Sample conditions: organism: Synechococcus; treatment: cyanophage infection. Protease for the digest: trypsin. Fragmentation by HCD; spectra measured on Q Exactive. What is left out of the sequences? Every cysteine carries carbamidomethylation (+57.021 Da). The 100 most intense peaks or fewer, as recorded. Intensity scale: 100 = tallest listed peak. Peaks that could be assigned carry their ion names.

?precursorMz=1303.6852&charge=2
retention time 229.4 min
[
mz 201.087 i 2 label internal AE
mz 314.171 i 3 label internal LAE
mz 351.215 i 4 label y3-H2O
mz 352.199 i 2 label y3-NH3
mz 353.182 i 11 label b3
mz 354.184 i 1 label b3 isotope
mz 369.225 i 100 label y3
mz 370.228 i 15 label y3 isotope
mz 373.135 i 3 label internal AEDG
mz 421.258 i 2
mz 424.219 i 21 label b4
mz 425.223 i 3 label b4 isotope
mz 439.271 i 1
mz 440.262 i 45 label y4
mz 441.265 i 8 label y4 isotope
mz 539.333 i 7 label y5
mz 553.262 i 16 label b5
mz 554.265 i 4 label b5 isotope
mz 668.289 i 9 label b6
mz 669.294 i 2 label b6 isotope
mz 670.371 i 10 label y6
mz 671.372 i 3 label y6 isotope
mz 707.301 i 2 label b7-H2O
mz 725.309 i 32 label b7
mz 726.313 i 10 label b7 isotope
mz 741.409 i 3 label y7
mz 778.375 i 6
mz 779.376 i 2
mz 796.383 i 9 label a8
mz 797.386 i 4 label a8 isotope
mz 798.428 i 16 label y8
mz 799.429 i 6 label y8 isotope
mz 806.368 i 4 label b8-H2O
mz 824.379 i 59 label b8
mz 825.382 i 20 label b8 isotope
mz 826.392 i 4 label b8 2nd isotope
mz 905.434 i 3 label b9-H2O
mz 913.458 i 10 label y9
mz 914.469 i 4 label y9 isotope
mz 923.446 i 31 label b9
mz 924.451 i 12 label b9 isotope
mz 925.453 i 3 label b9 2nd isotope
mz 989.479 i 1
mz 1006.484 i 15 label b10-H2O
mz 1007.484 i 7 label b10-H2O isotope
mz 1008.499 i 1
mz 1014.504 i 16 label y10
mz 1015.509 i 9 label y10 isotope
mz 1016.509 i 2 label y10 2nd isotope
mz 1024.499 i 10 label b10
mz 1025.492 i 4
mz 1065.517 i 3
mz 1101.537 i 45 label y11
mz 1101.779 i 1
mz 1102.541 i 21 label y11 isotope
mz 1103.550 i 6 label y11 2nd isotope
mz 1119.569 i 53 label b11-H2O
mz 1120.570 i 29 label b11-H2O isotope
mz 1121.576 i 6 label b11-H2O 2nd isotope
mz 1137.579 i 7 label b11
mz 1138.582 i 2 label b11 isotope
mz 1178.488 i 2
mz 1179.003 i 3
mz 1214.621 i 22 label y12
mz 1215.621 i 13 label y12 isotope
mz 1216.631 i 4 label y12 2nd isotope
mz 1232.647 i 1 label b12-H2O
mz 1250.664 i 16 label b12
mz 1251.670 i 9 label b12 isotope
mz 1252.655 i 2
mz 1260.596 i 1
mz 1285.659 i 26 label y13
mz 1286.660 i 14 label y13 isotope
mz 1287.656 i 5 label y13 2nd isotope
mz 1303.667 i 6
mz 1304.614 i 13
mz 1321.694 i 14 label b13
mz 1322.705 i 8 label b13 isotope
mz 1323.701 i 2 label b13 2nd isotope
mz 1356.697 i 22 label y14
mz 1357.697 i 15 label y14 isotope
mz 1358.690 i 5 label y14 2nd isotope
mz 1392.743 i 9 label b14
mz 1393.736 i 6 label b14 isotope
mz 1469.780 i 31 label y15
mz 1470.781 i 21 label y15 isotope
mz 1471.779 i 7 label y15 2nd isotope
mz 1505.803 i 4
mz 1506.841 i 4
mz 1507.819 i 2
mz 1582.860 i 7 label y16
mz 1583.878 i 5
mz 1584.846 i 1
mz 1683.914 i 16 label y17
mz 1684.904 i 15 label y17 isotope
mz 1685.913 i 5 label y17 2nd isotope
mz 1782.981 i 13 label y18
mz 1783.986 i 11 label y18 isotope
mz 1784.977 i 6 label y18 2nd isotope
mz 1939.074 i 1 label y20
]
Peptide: [Gln->pyro-Glu]-QQLAEDGVVTILAAISTDGAMVAPPR
Posterior probability: 0.99
Could also be: n/a
Formula: C113H188N30O38S; Error: +5.3 ppm; Matched intensity: 94%; Backbone bonds with an ion: 21 of 25; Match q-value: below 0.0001; Order taken from the database: Q1-L3, P24-R26